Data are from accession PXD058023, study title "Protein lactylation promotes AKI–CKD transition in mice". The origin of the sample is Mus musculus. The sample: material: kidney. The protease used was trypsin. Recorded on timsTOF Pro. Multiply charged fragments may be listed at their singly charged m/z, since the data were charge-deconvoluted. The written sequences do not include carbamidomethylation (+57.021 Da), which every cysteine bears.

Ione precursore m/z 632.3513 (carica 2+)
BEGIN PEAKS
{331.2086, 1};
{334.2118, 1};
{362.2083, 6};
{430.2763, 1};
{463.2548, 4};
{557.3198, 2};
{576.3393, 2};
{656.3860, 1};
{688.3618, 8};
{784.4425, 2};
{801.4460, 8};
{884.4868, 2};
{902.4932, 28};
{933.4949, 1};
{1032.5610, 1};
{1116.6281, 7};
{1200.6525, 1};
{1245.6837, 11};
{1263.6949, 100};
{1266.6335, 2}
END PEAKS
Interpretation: FK[+86.0368]TIEEVVGR - 90%
Mods: hydroxyisobutyrylation on K2; Formula: C57H94N14O18; Theoretical neutral mass: 1262.6871 Da; Mass error: +0.8 ppm; Bond coverage: 7 of 9; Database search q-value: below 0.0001; Protein match: Aldehyde dehydrogenase, mitochondrial (Aldh2, P47738); Protein's organism: Mus musculus; Order not fixed by the main ion series: G9-R10
Fragment ions: y3 331.2086; a2 334.2118; b2 362.2083; y4 430.2763; b3 463.2548; b4 576.3393; y6 688.3618; y7 801.4460; y8-H2O 884.4868; y8 902.4932; b7 933.4949; b8 1032.5610; y9 1116.6281; parent 1263.6949